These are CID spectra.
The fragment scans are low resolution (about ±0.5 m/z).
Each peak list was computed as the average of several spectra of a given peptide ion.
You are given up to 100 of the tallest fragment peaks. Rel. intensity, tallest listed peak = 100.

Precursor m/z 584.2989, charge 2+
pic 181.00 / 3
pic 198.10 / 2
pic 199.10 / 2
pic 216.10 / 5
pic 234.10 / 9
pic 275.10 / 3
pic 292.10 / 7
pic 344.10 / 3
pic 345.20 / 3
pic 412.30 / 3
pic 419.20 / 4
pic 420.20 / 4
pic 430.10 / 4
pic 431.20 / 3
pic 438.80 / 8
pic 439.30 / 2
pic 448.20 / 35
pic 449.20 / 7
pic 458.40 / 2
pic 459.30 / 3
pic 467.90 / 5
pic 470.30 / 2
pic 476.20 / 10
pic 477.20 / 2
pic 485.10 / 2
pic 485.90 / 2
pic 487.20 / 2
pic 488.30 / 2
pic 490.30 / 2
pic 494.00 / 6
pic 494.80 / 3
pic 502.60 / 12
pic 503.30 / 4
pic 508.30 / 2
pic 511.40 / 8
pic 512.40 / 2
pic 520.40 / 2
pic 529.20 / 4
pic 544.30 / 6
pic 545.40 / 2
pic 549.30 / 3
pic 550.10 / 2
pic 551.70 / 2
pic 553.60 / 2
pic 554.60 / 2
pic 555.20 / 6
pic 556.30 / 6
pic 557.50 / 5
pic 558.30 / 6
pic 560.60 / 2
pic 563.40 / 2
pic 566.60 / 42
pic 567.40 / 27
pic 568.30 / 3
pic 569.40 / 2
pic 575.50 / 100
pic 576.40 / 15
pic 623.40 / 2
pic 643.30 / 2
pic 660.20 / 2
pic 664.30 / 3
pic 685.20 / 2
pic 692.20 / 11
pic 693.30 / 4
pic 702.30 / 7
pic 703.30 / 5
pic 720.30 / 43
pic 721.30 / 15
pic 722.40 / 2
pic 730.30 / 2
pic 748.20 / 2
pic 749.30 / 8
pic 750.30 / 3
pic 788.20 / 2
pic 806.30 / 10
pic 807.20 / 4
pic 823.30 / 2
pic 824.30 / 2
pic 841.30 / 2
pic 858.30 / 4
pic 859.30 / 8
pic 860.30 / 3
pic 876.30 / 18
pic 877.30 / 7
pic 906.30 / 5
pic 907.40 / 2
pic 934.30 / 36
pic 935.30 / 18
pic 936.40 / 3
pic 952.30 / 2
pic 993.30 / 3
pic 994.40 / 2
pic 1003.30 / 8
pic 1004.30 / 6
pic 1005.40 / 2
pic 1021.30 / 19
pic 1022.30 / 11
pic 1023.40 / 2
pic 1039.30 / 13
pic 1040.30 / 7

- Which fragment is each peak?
  575.50 is parent-H2O++, 720.30 is y7+, 934.30 is b8+, 448.20 is b3+, 1021.30 is b9+, 935.30 is b8+ iso1, 876.30 is y8+, 721.30 is y7+ iso1, 1022.30 is b9+ iso1, 692.20 is b5+, 806.30 is b7+, 476.20 is y5+, 234.10 is y2+, 511.40 is b9++, 859.30 is y8-NH3+, 1003.30 is b9-H2O+, 749.30 is b6+, 449.20 is b3+ iso1, 877.30 is y8+ iso1, 292.10 is b2+, 702.30 is y7-H2O+, 216.10 is y2-H2O+, 858.30 is y8-H2O+, 807.20 is b7+ iso1, 693.30 is b5+ iso1, 419.20 is y4+, 430.10 is b3-H2O+, 275.10 is b2-NH3+, 860.30 is y8-NH3+ iso1, 750.30 is b6+ iso1, 664.30 is a5+, 345.20 is y3-NH3+, 344.10 is y3-H2O+, 477.20 is y5+ iso1

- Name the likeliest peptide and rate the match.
  YQRPFGGQSK (0.99)

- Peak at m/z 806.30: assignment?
  m/z 806.30: b7+, the first 7 residues (YQRPFGG), charge 1+.

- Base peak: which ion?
  The ion at m/z 575.50 is parent-H2O++, corresponding to the whole peptide after loss of water.

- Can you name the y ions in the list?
  y2, y4, y5, y7 and y8.

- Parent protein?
  Succinate dehydrogenase flavoprotein subunit (sdhA, P0AC41), residues 115 to 124.